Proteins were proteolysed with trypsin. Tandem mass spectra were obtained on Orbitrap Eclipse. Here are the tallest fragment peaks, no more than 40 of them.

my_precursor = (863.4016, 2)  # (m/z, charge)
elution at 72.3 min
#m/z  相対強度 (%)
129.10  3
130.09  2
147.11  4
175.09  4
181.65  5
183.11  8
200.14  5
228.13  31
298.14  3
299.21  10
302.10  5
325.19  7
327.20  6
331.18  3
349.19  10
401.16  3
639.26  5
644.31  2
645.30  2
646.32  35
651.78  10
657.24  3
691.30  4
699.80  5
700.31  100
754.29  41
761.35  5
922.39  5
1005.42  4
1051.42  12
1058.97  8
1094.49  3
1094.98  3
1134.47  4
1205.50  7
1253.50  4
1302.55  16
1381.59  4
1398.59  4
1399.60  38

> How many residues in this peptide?
Residues: 16.

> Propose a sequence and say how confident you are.
AGVVPPAEEDDPAEW(+15.99)K (high)

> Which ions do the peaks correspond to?
| m/z | ion |
|---|---|
| 147.11 | y1 |
| 349.19 | y2 |
| 646.32 | y5 |
| 761.35 | y6 |
| 1005.42 | y8 |
| 1134.47 | y9 |
| 1205.50 | y10 |
| 1302.55 | y11 |
| 651.78 | y11 2+ |
| 1399.60 | y12 |
| 700.31 | y12 2+ |
| 228.13 | b3 |
| 327.20 | b4 |
| 129.10 | y1-H2O |
| 130.09 | y1-NH3 |
| 331.18 | y2-H2O |
| 1381.59 | y12-H2O |
| 691.30 | y12-H2O 2+ |
| 200.14 | a3 |
| 299.21 | a4 |
| 298.14 | internal PAE |
| 639.26 | internal PPAEED |
| 657.24 | internal PAEEDD |

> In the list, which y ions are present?
y1, y2, y5, y6, y8, y9, y10, y11 and y12.

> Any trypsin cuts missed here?
No site was missed.